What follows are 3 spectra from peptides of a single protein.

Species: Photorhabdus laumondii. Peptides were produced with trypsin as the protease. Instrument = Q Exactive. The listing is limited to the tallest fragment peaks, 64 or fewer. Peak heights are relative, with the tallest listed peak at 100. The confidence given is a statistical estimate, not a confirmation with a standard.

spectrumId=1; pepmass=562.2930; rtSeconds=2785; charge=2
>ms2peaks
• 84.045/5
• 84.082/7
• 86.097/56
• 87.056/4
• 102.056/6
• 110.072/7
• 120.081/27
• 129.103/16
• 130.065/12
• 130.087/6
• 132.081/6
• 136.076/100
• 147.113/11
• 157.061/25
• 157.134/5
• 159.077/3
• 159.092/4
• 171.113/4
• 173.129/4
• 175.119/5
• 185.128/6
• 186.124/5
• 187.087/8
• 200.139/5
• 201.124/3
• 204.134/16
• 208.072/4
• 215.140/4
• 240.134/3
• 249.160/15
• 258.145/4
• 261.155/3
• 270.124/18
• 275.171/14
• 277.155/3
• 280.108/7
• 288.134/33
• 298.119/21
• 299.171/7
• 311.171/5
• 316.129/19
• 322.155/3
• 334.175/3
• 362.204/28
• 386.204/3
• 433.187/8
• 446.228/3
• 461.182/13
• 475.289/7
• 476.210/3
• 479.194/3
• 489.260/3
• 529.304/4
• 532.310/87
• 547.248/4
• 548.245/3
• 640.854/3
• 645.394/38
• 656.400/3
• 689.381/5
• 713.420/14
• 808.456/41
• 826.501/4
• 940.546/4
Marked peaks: 147.113 [y1]; 204.134 [y2]; 275.171 [y3]; 362.204 [y4]; 475.289 [y5]; 532.310 [y6]; 645.394 [y7]; 808.456 [y8]; 316.129 [b2]; 479.194 [b3]; 129.103 [y1-18]; 130.087 [y1-17]; 186.124 [y2-18]; 258.145 [y3-17]; 489.260 [y9-17^2]; 298.119 [b2-18]; 461.182 [b3-18]; 102.056 [a1]; 288.134 [a2]; 159.077 [SA internal]; 171.113 [IG internal]; 173.129 [LS-28 internal]; 201.124 [LS internal]; 249.160 [YI-28 internal]; 277.155 [YI internal]; 334.175 [YIG internal]; 84.045 [imm(E-18)]; 84.082 [imm(K-17)]; 86.097 [imm(L/I)]; 136.076 [imm(Y)]; 159.092 [imm(W)]
Sequence: EWYIGLSAGK, firm, 99%
Another precursor seems to contribute: LANIGPDALLK, charge 2, m/z 562.84; its peaks: 185.128 [b2]; 299.171 [b3]; 656.400 [y6]; 713.420 [y7]; 826.501 [y8]; 940.546 [y9]

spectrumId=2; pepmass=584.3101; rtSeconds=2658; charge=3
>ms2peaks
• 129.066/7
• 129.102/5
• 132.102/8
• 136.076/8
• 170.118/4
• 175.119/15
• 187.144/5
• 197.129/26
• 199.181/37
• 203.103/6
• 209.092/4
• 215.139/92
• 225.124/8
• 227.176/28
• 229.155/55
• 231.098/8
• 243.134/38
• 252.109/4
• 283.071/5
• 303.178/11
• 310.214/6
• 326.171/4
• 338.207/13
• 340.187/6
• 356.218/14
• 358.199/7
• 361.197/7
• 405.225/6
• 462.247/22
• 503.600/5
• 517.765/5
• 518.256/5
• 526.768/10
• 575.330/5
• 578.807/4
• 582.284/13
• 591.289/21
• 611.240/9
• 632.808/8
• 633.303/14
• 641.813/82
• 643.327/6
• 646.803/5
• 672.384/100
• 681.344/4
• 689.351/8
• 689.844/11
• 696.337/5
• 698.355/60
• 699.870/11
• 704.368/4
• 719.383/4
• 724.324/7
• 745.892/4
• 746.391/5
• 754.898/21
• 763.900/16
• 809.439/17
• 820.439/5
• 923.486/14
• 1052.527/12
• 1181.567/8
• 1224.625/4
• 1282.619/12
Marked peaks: 175.119 [y1]; 361.197 [y2]; 462.247 [y3]; 575.330 [y4]; 672.384 [y5]; 809.439 [y6]; 405.225 [y6^2]; 923.486 [y7]; 1052.527 [y8]; 526.768 [y8^2]; 1181.567 [y9]; 591.289 [y9^2]; 1282.619 [y10]; 641.813 [y10^2]; 698.355 [y11^2]; 754.898 [y12^2]; 503.600 [y12^3]; 243.134 [b2]; 356.218 [b3]; 517.765 [y8-18^2]; 518.256 [y8-17^2]; 582.284 [y9-18^2]; 632.808 [y10-18^2]; 633.303 [y10-17^2]; 689.351 [y11-18^2]; 689.844 [y11-17^2]; 745.892 [y12-18^2]; 225.124 [b2-18]; 338.207 [b3-18]; 215.139 [a2]; 199.181 [II-28 internal]; 203.103 [TE-28 internal]; 227.176 [II internal]; 231.098 [TE internal]; 252.109 [NH internal]; 746.391 [y12-18^2 isotope]
Sequence: EIILTEENHPLTWR, firm, 99%

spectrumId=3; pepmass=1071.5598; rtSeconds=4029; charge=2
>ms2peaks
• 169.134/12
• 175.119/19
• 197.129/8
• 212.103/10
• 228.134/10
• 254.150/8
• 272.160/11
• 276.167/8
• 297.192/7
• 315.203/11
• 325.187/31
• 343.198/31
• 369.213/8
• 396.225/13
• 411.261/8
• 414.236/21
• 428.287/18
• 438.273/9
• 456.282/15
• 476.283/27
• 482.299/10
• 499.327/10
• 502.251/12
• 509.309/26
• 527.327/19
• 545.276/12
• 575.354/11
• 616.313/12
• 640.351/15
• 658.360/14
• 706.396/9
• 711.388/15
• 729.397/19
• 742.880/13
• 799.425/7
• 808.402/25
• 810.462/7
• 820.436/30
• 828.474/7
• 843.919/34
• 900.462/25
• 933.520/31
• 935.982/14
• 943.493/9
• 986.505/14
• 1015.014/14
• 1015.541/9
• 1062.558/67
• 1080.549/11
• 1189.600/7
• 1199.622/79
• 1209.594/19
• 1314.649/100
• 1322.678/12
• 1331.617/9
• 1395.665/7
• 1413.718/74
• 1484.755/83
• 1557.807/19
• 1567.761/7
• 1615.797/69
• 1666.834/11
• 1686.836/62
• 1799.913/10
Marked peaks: 175.119 [y1]; 276.167 [y2]; 476.283 [y4]; 575.354 [y5]; 706.396 [y6]; 820.436 [y7]; 933.520 [y8]; 1062.558 [y9]; 1199.622 [y10]; 1314.649 [y11]; 1413.718 [y12]; 1484.755 [y13]; 742.880 [y13^2]; 1615.797 [y14]; 808.402 [y14^2]; 1686.836 [y15]; 843.919 [y15^2]; 1799.913 [y16]; 900.462 [y16^2]; 935.982 [y17^2]; 986.505 [y18^2]; 1015.014 [y19^2]; 272.160 [b3]; 343.198 [b4]; 456.282 [b5]; 658.360 [b7]; 729.397 [b8]; 828.474 [b9]; 943.493 [b10]; 1080.549 [b11]; 1209.594 [b12]; 1322.678 [b13]; 1567.761 [b15]; 1666.834 [b16]; 254.150 [b3-18]; 325.187 [b4-18]; 438.273 [b5-18]; 509.309 [b6-18]; 640.351 [b7-18]; 711.388 [b8-18]; 810.462 [b9-18]; 315.203 [a4]; 428.287 [a5]; 228.134 [IN internal]
Sequence: LGTALAMAVDHEINMVSLTR, firm, 99%

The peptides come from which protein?
NADH-quinone oxidoreductase subunit F (nuoF, A0A6L9JQD7).

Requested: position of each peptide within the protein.
EIILTEENHPLTWR (9-22), EWYIGLSAGK (240-249), LGTALAMAVDHEINMVSLTR (329-348).

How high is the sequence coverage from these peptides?
The covered part amounts to 44 of 454 residues (10%).